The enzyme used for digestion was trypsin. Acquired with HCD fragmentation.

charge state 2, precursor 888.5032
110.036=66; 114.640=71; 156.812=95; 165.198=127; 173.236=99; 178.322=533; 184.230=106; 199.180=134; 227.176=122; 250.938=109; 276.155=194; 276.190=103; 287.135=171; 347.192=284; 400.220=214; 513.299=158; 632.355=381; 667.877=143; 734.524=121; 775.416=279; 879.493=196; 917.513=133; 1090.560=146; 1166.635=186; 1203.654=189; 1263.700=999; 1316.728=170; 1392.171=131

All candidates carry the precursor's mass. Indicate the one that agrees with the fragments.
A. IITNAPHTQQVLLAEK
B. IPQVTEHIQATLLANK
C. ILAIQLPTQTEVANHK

IITNAPHTQQVLLAEK, labeled A.

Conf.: 99%
Marked peaks:
| m/z | ion |
|---|---|
| 276.155 | y2 |
| 347.192 | y3 |
| 1166.635 | y10 |
| 1263.700 | y11 |
| 632.355 | y11++ |
| 667.877 | y12++ |
| 775.416 | y14++ |
| 227.176 | b2 |
| 513.299 | b5 |
| 1203.654 | b11 |
| 1316.728 | b12 |
| 199.180 | a2 |
| 879.493 | parent-H2O++ |
| 287.135 | int(TNA) |
| 400.220 | int(ITNA) |